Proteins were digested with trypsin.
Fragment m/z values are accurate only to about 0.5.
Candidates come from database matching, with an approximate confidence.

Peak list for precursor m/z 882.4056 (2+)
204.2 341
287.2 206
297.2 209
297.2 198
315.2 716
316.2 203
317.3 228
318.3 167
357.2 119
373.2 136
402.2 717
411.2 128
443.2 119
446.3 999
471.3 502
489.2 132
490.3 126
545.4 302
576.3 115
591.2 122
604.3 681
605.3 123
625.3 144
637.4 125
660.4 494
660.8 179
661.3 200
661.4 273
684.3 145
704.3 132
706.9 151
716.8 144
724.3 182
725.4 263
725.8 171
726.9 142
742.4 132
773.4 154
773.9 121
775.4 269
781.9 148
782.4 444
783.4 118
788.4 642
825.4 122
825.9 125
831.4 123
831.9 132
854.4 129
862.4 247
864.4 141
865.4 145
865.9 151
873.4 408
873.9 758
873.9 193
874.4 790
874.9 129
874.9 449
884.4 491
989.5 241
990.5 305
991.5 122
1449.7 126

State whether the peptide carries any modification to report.
No, nothing to report.

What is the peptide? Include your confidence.
#1 NSLSSDGNSNQDVEIGK	99%

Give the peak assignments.
y_2	204.2
a_3	287.2
b_3-H2O	297.2
b_3	315.2
y_3	317.3
b_4	402.2
y_4	446.3
b_5-H2O	471.3
b_5	489.2
y_5	545.4
a_6	576.3
b_6	604.3
b_6+i	605.3
y_6	660.4
b_7	661.3
y_14²⁺	725.4
b_8	775.4
y_15²⁺	781.9
y_7	788.4
y_16²⁺	825.4
b_9	862.4
precursor-H2O²⁺	873.4
y_9	989.5
y_14	1449.7

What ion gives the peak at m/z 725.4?
Assignment for m/z 725.4: y_14²⁺, i.e. the last 14 residues (SSDGNSNQDVEIGK), charge 2+.

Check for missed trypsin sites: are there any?
No.

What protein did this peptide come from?
Vacuolar transporter chaperone 3 complex subunit 3 (VTC3, Q02725), residues 266 to 282.